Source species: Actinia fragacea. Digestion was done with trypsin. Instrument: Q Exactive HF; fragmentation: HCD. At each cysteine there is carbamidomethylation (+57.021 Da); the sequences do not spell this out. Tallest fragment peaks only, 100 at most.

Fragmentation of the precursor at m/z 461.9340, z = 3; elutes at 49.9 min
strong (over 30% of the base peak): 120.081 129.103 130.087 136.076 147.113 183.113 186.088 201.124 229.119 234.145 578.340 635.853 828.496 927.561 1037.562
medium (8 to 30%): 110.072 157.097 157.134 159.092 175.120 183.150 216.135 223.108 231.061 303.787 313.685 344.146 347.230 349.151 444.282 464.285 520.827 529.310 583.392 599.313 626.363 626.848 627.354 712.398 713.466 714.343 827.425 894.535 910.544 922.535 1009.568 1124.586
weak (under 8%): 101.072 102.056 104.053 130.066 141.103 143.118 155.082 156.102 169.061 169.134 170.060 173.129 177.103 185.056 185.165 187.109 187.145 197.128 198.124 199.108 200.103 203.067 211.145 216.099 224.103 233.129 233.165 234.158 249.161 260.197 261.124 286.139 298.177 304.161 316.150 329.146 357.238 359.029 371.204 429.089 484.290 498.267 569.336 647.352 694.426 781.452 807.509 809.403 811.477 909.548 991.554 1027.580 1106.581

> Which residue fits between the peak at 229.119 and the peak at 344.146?
Observed 115.027, residue mass 115.027, matched to aspartate (D).

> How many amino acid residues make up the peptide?
Length: 12 residues.

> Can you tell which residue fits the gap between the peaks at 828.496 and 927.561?
The two peaks differ by 99.065; this matches valine (V), residue mass 99.068.

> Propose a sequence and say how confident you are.
1. LDDIVDRLPLSK - 99%

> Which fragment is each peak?
y(1)-18	129.103
y(1)-17	130.087
y(1)	147.113
int LP-28	183.150
a(2)	201.124
int DD-28	203.067
int LP	211.145
y(2)-18	216.135
b(2)	229.119
int DD	231.061
y(2)	234.145
int PLS	298.177
a(3)	316.150
b(3)	344.146
y(3)	347.230
y(6)^2	357.238
int VDR	371.204
y(4)	444.282
y(8)^2	464.285
int IVDR	484.290
y(9)^2	520.827
y(10)-18^2	569.336
y(10)^2	578.340
y(11)-18^2	626.848
y(11)-18^2 isotope	627.354
y(11)^2	635.853
y(6)	713.466
b(7)	827.425
y(7)	828.496
y(8)-18	909.548
y(8)-17	910.544
y(8)	927.561
a(9)	1009.568
b(9)	1037.562

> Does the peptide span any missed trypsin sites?
Missed cleavages: 1; C-terminal to R7.

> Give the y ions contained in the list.
y1, y2, y3, y4, y6, y7, y8, y9, y10 and y11.

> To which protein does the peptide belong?
Collagen alpha-1(II) chain-like (LOC116307612, A0A6P8JA94, Actinia tenebrosa), residues 1388 to 1399.